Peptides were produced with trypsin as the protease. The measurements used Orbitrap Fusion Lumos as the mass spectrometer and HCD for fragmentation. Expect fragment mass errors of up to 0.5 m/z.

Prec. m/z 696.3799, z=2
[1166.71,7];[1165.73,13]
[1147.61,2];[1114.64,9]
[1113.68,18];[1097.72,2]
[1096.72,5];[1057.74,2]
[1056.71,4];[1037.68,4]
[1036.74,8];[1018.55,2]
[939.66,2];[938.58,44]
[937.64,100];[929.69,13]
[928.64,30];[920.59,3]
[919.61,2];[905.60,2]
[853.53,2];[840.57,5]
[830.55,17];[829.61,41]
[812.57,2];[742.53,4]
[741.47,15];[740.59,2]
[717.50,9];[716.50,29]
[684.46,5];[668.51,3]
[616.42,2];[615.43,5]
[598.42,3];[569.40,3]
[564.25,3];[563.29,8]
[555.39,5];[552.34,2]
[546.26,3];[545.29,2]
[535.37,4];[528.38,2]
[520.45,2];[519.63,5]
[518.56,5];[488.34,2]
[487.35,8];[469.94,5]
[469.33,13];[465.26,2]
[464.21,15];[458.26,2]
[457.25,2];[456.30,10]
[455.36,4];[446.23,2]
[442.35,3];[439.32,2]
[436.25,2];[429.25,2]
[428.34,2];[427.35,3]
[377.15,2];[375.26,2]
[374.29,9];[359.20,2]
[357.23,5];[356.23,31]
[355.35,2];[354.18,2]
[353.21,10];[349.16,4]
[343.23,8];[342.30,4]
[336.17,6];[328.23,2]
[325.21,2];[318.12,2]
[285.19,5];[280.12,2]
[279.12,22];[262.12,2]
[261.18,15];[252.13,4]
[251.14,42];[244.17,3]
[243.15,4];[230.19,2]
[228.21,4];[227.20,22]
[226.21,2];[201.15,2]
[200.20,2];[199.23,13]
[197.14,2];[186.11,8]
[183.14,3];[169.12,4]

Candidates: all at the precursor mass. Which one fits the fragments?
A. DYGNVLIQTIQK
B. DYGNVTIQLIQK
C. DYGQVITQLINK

Option C.

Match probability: 0.99
Peak assignments:
251.14,a2
829.61,y7
356.23,y3-H2O
928.64,y8
716.50,y6
279.12,b2
1113.68,y10
830.55,y7 isotope
261.18,y2
464.21,b4
929.69,y8 isotope
469.33,y4-H2O
717.50,y6 isotope
374.29,y3
563.29,b5
487.35,y4
336.17,b3
615.43,y5
1096.72,y10-NH3
535.37,a5
243.15,y2-H2O
1056.71,y9
546.26,b5-NH3
598.42,y5-NH3
564.25,b5 isotope
465.26,b4 isotope
436.25,a4
616.42,y5 isotope
1018.55,b9
446.23,b4-H2O
545.29,b5-H2O
1097.72,y10-NH3 isotope
488.34,y4 isotope
375.26,y3 isotope
1057.74,y9 isotope